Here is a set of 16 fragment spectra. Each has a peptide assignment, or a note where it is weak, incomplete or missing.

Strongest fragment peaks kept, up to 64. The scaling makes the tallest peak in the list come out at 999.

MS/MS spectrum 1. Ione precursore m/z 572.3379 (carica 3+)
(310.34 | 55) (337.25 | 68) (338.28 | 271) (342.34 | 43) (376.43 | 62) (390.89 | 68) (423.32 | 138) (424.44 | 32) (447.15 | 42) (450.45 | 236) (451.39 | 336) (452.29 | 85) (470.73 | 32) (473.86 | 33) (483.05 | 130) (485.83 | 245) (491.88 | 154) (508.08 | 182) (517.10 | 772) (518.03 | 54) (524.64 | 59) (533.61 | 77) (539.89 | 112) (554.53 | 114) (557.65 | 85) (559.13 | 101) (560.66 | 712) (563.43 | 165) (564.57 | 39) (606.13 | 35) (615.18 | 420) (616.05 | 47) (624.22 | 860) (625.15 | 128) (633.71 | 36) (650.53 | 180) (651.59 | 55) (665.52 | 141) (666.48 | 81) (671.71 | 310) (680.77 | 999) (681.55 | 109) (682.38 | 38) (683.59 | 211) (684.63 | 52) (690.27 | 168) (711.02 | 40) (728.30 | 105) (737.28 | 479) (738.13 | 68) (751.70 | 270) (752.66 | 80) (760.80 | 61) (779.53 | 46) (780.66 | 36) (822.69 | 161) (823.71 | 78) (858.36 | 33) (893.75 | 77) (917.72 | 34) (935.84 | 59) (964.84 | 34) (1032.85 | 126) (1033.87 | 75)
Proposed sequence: EIIIDVPLATSLIW[Trp->Kynurenin]K
Reliability: good, 90%
Molecular formula: C81H135N17O23
Precursor error: +0.1 ppm
Explained intensity: 73%
Labelled peaks: 337.25: y2, 338.28: b3-18, 376.43: y6^2+, 390.89: b7^2+, 450.45: y3, 451.39: b4-18, 452.29: b4-18 isotope, 483.05: b9^2+, 508.08: y9-18^2+, 517.10: y9^2+, 533.61: b10^2+, 557.65: y10-18^2+, 563.43: y4, 564.57: y4 isotope, 615.18: y11-18^2+, 624.22: y11^2+, 650.53: y5, 651.59: y5 isotope, 665.52: b6-18, 671.71: y12-18^2+, 680.77: y12^2+, 683.59: b6, 684.63: b6 isotope, 690.27: b13^2+, 728.30: y13-18^2+, 737.28: y13^2+, 751.70: y6, 752.66: y6 isotope, 822.69: y7, 823.71: y7 isotope, 893.75: b8, 935.84: y8, 964.84: b9, 1032.85: y9, 1033.87: y9 isotope

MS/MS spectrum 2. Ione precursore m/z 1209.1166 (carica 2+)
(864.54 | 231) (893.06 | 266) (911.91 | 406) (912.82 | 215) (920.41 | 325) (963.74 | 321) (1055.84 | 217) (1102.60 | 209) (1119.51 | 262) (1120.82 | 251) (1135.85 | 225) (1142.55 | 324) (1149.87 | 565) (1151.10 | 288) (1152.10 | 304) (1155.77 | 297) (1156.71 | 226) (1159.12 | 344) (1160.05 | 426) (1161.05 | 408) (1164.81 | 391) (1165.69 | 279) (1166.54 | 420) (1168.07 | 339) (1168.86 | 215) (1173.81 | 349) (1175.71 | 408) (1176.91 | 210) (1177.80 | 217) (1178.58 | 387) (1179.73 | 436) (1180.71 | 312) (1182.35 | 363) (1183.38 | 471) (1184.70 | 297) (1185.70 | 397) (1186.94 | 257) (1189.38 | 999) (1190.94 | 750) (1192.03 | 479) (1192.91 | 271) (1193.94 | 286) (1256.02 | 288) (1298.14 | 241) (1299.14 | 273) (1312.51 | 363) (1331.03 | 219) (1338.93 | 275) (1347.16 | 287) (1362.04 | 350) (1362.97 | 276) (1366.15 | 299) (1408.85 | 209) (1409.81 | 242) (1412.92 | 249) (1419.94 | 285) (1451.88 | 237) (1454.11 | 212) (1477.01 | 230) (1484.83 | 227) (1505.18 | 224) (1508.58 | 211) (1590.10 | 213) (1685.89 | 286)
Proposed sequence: NQEVLDKLDAVLDVGGVYDPEK as its M+1 isotope
Reliability: tentative, 50%
Labelled peaks: 864.54: y8, 963.74: y9, 1055.84: b9, 1338.93: b12, 1362.04: y13, 1362.97: y13 isotope, 1454.11: b13, 1477.01: y14, 1590.10: y15

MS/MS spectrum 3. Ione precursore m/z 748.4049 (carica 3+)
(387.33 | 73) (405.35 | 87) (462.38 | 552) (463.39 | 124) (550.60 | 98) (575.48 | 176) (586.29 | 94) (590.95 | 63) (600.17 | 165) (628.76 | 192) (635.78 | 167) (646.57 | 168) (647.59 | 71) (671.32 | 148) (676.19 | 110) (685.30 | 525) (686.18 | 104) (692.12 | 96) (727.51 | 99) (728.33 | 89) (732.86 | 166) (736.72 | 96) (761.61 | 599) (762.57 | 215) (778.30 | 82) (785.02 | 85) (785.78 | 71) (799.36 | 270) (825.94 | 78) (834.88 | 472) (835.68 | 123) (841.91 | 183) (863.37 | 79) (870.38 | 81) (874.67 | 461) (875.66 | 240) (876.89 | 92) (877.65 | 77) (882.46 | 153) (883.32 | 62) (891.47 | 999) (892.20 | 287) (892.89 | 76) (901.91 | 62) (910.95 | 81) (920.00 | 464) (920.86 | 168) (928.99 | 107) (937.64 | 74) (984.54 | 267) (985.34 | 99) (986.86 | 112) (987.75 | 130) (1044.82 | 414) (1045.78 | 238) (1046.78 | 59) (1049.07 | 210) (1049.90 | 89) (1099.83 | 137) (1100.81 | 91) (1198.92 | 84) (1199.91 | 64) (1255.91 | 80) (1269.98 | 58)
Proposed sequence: YTSLHIVGDLVGLLDALGEEK as its M+1 isotope
Reliability: firm, 99%
Molecular formula: C101H164N24O33
Explained intensity: 65%
Labelled peaks: 387.33: y3-18, 405.35: y3, 462.38: y4, 463.39: y4 isotope, 550.60: b10^2+, 575.48: y5, 590.95: b11-18^2+, 600.17: b11^2+, 628.76: b12^2+, 646.57: y6, 647.59: y6 isotope, 676.19: b13-18^2+, 685.30: b13^2+, 761.61: y7, 762.57: y7 isotope, 799.36: b15^2+, 834.88: b16^2+, 874.67: y8, 875.66: y8 isotope, 891.47: b17^2+, 920.00: b18^2+, 987.75: y9, 1044.82: y10, 1045.78: y10 isotope, 1099.83: b10, 1100.81: b10 isotope, 1198.92: b11, 1199.91: b11 isotope, 1255.91: b12

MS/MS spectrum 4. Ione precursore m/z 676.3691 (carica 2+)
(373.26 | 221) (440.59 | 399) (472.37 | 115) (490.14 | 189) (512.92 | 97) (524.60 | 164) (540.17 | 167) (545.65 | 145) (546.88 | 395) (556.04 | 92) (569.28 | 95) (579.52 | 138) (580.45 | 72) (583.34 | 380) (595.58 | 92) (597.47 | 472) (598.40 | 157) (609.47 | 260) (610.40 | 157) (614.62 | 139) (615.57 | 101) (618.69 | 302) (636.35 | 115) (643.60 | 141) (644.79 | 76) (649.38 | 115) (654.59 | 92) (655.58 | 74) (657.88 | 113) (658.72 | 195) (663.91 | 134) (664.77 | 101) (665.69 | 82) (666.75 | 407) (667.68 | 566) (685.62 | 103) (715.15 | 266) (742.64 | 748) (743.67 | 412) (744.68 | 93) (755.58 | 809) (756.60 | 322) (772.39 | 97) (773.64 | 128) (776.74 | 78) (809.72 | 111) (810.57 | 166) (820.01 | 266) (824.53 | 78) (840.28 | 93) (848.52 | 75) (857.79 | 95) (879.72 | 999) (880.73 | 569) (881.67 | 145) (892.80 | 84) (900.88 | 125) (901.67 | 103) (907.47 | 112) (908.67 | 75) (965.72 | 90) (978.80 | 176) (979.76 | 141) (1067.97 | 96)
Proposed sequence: DAWVHGAAVLGVR as its M+1 isotope
Reliability: firm, 99%
Molecular formula: C61H95N19O16
Explained intensity: 38%
Labelled peaks: 373.26: b3, 440.59: y9^2+, 472.37: b4, 490.14: y10^2+, 609.47: b5, 614.62: y6, 618.69: y12^2+, 666.75: prec-18^2+, 685.62: y7, 742.64: y8, 743.67: y8 isotope, 879.72: y9, 880.73: y9 isotope, 978.80: y10

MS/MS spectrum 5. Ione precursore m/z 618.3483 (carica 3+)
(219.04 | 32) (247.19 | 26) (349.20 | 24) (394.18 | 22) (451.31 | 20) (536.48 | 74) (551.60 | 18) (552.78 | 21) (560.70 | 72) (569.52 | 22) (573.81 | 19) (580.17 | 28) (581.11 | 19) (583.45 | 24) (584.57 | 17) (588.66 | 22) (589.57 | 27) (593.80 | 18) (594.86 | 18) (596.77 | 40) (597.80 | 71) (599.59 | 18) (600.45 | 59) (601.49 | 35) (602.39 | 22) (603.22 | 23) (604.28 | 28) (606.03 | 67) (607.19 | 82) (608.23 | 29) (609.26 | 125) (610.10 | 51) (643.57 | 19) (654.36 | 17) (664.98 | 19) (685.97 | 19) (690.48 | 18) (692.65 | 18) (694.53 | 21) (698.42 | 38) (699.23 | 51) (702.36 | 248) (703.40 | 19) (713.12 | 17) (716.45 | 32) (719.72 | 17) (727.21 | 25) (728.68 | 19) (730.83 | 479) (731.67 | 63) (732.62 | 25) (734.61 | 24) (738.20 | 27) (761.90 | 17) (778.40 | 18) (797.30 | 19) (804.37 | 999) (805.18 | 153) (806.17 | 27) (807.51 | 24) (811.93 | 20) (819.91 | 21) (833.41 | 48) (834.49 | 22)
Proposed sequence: N[Deamidated]MFGPSVPKPIDILVPK
Reliability: fair, 80%
Labelled peaks: 219.04: a2, 247.19: b2, 394.18: b3, 451.31: b4, 569.52: y5, 607.19: a6, 702.36: y13^2+, 730.83: y14^2+, 804.37: y15^2+

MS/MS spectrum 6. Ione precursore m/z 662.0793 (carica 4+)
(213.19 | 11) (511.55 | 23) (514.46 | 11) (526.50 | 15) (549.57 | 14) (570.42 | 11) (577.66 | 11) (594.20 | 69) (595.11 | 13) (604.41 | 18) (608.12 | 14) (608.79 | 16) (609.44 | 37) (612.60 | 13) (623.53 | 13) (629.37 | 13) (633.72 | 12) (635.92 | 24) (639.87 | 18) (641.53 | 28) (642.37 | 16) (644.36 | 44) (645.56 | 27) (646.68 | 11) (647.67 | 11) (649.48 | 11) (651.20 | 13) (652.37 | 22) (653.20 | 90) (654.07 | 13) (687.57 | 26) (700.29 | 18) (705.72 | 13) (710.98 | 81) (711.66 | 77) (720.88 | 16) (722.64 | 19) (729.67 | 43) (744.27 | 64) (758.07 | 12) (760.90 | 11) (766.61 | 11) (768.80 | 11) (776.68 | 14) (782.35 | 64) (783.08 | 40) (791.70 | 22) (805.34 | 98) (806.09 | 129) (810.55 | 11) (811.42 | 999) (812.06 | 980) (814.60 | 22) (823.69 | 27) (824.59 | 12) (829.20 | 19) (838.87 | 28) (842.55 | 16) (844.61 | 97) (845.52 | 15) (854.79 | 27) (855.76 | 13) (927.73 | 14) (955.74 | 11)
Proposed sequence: LVSDVAEAEGHHPDLHLTGYNNVR as its M+2 isotope
Reliability: good, 90%
Molecular formula: C114H175N35O38
Explained intensity: 33%
Labelled peaks: 710.98: y19^3+, 729.67: b14^2+, 805.34: y7-18 or y22-18^3+, 811.42: y22^3+

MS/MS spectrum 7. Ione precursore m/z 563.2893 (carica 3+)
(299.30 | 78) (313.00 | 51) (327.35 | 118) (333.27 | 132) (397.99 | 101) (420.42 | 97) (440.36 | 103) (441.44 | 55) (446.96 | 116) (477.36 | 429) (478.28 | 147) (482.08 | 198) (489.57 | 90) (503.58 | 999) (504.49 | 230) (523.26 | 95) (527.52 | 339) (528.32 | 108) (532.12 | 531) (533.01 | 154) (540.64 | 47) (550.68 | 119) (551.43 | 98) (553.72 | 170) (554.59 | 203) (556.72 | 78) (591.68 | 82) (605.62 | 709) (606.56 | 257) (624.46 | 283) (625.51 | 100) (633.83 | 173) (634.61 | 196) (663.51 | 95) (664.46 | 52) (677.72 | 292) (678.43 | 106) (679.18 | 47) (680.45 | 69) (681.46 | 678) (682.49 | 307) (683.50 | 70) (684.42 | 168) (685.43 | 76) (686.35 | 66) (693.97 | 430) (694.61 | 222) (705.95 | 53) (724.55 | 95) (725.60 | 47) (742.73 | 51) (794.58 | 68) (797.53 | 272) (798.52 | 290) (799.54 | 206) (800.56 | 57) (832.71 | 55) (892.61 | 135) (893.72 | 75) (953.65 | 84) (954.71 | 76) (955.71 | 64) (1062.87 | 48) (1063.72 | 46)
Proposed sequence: SPSHIAMPALGFGSGTR as its M+2 isotope
Reliability: firm, 99%
Molecular formula: C73H116N22O22S
Explained intensity: 53%
Source protein: NADP-dependent oxidoreductase domain-containing protein (SELMODRAFT_267594, D8RNU8)
Labelled peaks: 313.00: y6^2+, 333.27: y3, 397.99: y8^2+, 420.42: y4, 446.96: b9^2+, 477.36: y5, 478.28: y5 isotope, 482.08: y10^2+, 503.58: b10^2+, 532.12: b11^2+, 605.62: b12^2+, 624.46: y6, 625.51: y6 isotope, 633.83: b13^2+, 663.51: y7-18, 677.72: b14^2+, 681.46: y7, 682.49: y7 isotope, 705.95: b15^2+, 724.55: b7, 725.60: b7 isotope, 794.58: y8, 892.61: b9, 893.72: b9 isotope

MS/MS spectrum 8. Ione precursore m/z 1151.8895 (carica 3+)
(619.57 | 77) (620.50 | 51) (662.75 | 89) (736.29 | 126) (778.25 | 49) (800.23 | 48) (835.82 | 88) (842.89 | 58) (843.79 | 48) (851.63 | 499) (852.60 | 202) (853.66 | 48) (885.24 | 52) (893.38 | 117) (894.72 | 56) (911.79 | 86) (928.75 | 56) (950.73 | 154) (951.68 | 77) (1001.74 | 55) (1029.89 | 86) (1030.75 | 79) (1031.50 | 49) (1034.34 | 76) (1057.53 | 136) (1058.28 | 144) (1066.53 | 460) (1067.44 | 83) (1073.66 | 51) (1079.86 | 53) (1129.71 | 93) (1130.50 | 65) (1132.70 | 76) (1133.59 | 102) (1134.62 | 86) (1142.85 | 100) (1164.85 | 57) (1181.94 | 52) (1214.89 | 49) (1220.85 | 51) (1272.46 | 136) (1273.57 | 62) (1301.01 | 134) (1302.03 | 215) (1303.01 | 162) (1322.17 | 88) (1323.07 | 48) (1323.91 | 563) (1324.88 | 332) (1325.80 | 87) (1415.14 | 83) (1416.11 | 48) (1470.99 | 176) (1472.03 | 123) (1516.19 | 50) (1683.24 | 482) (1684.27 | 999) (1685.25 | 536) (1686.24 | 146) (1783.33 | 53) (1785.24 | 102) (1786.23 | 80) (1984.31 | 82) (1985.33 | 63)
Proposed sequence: QTELLNIVGNVEEDMVAQFPFEVPEEYASR
Reliability: good, 90%
Molecular formula: C153H233N37O52S
Precursor error: +0.6 ppm
Explained intensity: 38%
Source protein: peptidylprolyl isomerase (SELMODRAFT_413851, D8RQF0)
Labelled peaks: 662.75: y11^2+, 736.29: y12^2+, 800.23: y13^2+, 835.82: y14^2+, 851.63: y7, 852.60: y7 isotope, 885.24: y15^2+, 893.38: b16^2+, 894.72: b8-17, 911.79: b8, 928.75: b17^2+, 950.73: y8, 1079.86: y9, 1164.85: b11-17, 1181.94: b11, 1272.46: y22^2+, 1323.91: y11, 1324.88: y11 isotope, 1470.99: y12, 1472.03: y12 isotope, 1785.24: b16, 1786.23: b16 isotope, 1984.31: b18, 1985.33: b18 isotope

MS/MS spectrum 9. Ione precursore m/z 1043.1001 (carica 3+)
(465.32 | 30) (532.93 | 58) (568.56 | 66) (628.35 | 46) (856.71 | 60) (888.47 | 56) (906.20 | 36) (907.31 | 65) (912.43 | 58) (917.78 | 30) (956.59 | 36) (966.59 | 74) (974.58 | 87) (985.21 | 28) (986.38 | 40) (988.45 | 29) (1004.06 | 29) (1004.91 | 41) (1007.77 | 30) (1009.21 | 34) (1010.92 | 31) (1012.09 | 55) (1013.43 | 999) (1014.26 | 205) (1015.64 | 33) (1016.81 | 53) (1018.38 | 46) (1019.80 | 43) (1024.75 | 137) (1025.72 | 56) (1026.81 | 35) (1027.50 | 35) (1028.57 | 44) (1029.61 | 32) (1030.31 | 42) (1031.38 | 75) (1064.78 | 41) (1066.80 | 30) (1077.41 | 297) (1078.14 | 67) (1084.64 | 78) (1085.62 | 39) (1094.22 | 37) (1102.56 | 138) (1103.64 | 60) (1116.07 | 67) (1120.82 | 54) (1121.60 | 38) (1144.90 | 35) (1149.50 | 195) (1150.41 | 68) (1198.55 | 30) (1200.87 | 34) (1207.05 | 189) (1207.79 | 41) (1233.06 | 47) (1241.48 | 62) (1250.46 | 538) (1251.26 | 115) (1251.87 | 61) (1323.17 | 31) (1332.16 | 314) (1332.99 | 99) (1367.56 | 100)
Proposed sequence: DDYAYSDGSGAPDTGEDFGAAPDIDHTN[Deamidated]PR
Reliability: good, 90%
Molecular formula: C131H183N35O55
Precursor error: +5.9 ppm
Explained intensity: 54%
Labelled peaks: 465.32: b4, 628.35: b5, 974.58: b9, 1013.43: y19^2+ or b10-18, 1031.38: b10, 1077.41: y21^2+, 1102.56: b11, 1103.64: b11 isotope, 1149.50: y23^2+, 1207.05: y24^2+, 1207.79: y11, 1250.46: y25^2+, 1332.16: y26^2+, 1367.56: y27^2+

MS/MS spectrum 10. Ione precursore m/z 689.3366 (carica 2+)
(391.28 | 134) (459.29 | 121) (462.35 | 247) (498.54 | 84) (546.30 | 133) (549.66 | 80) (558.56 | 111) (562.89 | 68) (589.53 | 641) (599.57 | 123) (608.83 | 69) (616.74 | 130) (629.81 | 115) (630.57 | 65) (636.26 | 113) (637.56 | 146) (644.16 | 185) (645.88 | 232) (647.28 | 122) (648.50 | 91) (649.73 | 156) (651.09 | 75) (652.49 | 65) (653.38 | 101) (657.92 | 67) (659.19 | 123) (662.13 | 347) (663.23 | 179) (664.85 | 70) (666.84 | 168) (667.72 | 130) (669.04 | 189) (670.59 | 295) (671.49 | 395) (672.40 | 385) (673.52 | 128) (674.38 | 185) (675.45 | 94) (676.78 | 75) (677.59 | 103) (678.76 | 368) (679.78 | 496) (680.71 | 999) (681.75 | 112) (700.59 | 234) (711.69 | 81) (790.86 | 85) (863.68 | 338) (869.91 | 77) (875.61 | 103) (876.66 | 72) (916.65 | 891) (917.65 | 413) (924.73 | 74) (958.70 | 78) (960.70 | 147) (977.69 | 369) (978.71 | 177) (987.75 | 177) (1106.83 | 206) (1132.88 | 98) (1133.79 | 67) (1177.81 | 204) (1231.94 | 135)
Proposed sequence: SLAENYTTDHVK
Reliability: firm, 99%
Molecular formula: C59H92N16O22
Precursor error: +1.0 ppm
Explained intensity: 29%
Source protein: DJ-1/PfpI domain-containing protein (SELMODRAFT_162626, D8SW04)
Termini: one end was not made by the enzyme
Labelled peaks: 498.54: y4 or b5-17, 589.53: y10^2+, 599.57: y5, 680.71: prec-18^2+, 700.59: y6, 863.68: y7, 960.70: y8-17, 977.69: y8, 978.71: y8 isotope, 1106.83: y9, 1177.81: y10

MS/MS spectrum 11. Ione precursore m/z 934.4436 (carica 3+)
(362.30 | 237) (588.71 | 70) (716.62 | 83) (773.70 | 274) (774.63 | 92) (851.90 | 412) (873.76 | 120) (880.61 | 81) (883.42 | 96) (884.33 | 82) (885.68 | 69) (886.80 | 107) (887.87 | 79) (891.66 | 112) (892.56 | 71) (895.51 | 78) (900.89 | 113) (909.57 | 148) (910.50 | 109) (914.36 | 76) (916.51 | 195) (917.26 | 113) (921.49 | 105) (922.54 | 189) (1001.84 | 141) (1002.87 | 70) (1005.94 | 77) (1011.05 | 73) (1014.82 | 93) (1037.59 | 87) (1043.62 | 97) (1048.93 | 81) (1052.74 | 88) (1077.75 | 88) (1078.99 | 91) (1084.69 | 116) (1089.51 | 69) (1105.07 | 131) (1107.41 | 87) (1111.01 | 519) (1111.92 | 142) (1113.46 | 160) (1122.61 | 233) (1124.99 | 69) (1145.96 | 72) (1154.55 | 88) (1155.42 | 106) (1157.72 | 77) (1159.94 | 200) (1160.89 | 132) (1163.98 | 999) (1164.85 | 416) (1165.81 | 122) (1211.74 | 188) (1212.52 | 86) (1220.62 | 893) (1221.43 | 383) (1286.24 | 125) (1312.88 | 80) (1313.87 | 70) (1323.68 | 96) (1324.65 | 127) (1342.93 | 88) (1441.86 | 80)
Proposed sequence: ETPTESTYQQ[Deamidated]FEEAGTDLGQLLSQK
Reliability: tentative, 55%
Runners-up: ETPTESTYQ[Deamidated]QFEEAGTDLGQLLSQK - speculative, 15%
The doubt is over which residue is modified.
Labelled peaks (top candidate): 362.30: y3, 588.71: y5, 716.62: y6, 773.70: y7, 774.63: y7 isotope, 883.42: y16^2+, 886.80: y8, 887.87: y8 isotope, 891.66: b8-18, 892.56: b8-18 isotope, 909.57: b8, 910.50: b8 isotope, 1001.84: y9, 1002.87: y9 isotope, 1037.59: b9, 1043.62: b19^2+, 1122.61: y20^2+, 1155.42: b21-18^2+, 1159.94: y11, 1160.89: y11 isotope, 1163.98: b21^2+, 1211.74: b22-18^2+, 1220.62: b22^2+, 1286.24: y23^2+, 1342.93: y13-17

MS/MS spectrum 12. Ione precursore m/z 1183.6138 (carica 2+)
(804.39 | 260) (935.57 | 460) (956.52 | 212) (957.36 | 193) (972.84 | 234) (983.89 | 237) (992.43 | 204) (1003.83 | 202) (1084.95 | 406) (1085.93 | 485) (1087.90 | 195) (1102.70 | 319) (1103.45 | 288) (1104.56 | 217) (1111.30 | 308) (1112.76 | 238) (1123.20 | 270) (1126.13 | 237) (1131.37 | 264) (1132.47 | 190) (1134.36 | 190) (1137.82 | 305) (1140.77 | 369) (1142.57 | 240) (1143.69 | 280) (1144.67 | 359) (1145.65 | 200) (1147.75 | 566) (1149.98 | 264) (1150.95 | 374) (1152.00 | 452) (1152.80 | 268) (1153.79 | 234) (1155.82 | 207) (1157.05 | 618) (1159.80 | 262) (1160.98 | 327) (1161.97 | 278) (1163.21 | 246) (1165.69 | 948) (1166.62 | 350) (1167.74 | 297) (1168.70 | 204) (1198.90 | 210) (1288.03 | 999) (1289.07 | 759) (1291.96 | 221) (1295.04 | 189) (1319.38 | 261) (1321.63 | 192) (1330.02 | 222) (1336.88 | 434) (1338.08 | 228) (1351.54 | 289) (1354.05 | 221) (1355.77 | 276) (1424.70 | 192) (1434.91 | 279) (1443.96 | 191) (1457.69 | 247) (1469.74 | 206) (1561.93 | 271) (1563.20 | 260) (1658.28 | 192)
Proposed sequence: VGVVVGSGM[Oxidation]GGLSVFSDAVQALGDK as its M+1 isotope
Reliability: speculative, 35%
Runners-up: LHAQIRESGLLLDDREESGAR as its M+1 isotope - speculative, 5%
The evidence is split between these peptides.
Labelled peaks (top candidate): 956.52: y20^2+, 1336.88: y13

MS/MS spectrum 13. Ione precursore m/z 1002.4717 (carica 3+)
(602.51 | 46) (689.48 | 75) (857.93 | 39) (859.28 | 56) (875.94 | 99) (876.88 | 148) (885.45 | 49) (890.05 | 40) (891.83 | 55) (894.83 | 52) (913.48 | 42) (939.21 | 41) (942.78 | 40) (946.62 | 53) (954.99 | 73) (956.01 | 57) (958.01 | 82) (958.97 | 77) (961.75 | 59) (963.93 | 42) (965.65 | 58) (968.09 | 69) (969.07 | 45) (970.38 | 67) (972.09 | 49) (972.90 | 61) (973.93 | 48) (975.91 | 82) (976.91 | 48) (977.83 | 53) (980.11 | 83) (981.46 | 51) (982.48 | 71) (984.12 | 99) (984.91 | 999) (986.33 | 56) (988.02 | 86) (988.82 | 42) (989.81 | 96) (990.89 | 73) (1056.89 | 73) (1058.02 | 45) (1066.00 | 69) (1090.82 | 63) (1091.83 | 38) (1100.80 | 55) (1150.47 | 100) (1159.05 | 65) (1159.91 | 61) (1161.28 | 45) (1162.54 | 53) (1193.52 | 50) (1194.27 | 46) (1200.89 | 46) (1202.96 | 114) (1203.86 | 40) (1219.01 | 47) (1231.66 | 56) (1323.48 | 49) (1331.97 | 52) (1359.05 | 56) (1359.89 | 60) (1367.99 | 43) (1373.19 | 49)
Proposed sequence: LMGWHYATEVNGIDEAGASGASVSGTTAPR
Reliability: fair, 75%
Labelled peaks: 602.51: y6, 689.48: y7, 875.94: y9, 946.62: y10, 1090.82: y12, 1091.83: y12 isotope, 1150.47: b23-18^2+, 1202.96: b24^2+, 1359.89: b12

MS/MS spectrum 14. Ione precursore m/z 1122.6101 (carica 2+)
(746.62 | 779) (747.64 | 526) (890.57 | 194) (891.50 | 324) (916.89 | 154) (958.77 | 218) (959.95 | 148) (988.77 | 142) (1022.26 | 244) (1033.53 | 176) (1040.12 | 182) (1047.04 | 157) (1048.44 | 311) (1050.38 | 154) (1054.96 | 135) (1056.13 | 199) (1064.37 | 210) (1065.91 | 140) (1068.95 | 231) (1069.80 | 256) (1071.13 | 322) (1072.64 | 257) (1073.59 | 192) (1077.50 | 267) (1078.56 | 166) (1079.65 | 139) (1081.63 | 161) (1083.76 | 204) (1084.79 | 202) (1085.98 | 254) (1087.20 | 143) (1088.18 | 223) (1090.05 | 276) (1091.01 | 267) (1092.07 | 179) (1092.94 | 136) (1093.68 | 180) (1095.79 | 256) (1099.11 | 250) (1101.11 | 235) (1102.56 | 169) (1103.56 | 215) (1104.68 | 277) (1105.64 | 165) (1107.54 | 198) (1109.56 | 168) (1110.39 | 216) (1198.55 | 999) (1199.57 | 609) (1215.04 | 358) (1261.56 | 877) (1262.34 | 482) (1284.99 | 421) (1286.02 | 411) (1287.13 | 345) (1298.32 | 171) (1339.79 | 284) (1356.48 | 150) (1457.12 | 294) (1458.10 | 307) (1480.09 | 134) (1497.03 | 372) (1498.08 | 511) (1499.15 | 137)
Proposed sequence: no confident match

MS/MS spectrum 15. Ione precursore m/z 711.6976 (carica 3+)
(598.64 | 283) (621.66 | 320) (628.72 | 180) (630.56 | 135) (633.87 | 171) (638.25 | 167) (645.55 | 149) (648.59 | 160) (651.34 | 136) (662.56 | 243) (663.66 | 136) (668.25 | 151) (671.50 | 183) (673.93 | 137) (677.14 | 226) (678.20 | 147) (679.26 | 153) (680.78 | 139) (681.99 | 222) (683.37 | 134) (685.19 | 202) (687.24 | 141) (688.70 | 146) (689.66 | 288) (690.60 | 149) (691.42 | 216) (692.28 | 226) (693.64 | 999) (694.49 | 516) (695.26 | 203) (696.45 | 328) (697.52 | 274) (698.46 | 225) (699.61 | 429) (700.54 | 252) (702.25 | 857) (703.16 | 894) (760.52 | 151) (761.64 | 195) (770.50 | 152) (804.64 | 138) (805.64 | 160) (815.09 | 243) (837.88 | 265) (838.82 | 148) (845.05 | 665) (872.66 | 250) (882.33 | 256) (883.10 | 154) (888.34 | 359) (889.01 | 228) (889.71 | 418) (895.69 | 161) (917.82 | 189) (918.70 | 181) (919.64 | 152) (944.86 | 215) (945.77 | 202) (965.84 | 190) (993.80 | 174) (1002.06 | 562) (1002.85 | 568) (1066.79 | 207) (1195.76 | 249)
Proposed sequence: unknown

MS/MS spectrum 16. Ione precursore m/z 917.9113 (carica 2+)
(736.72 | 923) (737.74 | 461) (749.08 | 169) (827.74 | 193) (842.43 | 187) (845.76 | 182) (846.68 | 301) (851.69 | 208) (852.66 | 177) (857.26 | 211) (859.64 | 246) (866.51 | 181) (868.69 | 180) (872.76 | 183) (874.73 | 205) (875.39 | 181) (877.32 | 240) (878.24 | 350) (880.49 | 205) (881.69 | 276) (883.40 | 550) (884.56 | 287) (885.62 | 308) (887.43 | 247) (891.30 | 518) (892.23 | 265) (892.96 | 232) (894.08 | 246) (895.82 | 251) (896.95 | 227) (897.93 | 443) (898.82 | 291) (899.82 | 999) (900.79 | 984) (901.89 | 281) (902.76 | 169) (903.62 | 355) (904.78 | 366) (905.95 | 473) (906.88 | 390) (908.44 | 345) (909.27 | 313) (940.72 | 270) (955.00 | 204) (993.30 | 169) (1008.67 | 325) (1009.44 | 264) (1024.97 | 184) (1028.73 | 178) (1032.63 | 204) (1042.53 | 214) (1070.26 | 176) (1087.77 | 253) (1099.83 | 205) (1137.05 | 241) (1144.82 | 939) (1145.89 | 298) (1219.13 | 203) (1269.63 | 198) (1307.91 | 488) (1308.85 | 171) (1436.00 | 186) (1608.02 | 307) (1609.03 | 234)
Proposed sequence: VQGDQYGFDVEYDTAK
Reliability: fair, 65%
Labelled peaks: 868.69: y15^2+, 895.82: b8, 940.72: y8, 1087.77: y9, 1144.82: y10, 1145.89: y10 isotope, 1307.91: y11, 1308.85: y11 isotope, 1436.00: y12, 1608.02: y14, 1609.03: y14 isotope

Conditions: Species sampled: Selaginella moellendorffii. Native extract in Tris/NaCl/NP40 buffer; SEC or triple-column ion exchange (PolyWax, PolyWax, PolyCAT) HPLC fractionation; SP3 or ultrafiltration buffer exchange, reduction/alkylation, trypsin digest, C18 desalting; 75 min data-dependent LC-MS/MS on Orbitrap Fusion/Lumos. The protease used was trypsin. Run on Orbitrap Fusion Lumos. Fragment masses are of low resolution, good to about 0.5 m/z.